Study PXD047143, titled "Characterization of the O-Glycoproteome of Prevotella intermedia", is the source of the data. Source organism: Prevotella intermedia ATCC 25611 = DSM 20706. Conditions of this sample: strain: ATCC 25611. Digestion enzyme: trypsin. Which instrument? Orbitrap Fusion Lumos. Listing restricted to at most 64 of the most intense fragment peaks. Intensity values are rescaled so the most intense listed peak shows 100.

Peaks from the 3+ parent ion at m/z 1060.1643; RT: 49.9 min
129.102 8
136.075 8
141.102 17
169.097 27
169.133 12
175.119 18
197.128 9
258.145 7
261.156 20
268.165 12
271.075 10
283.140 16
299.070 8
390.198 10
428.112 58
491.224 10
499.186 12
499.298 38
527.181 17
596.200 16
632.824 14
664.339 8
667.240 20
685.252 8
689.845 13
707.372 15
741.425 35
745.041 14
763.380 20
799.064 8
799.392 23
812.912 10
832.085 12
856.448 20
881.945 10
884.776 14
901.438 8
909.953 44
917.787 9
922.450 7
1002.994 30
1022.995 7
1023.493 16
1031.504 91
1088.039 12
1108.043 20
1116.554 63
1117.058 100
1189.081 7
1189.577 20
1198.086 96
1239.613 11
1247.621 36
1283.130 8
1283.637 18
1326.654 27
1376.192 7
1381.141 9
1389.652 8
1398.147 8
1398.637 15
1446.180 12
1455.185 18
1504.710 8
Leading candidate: C[Trioxidation]FEVSAVYGLGWGHVFNHRDDLEPINR
Est. probability: 85%
Close rivals: n/a
Modified residues: trioxidation on C1 | Formula: C141H204N40O43S | Calculated monoisotopic mass: 3177.4727 Da | Precursor mass error: -0.5 ppm | Cleavages seen: 19 of 26 | Order not shown by the fragments: C1-F2, G13-H14, H18-D20, L22-E23, P24-N26
Identified fragments:
* 175.119 = y1
* 499.298 = y4
* 741.425 = y6
* 856.448 = y7
* 632.824 = y10++
* 689.845 = y11++
* 763.380 = y12++
* 812.912 = y13++
* 909.953 = y15++
* 1002.994 = y16++
* 1031.504 = y17++
* 1088.039 = y18++
* 1116.554 = y19++
* 1198.086 = y20++
* 1247.621 = y21++
* 1283.130 = y22++
* 1326.654 = y23++
* 1376.192 = y24++
* 299.070 = b2
* 428.112 = b3
* 527.181 = b4
* 685.252 = b6
* 901.438 = y15-NH3++
* 1022.995 = y17-NH3++
* 1108.043 = y19-NH3++
* 1189.081 = y20-H2O++
* 1189.577 = y20-NH3++
* 596.200 = b5-H2O
* 667.240 = b6-H2O
* 271.075 = a2
* 499.186 = a4
* 258.145 = internal-VSA
* 136.075 = immonium Y
* 1023.493 = y17-NH3++ M+1
* 1117.058 = y19++ M+1
* 1283.637 = y22++ M+1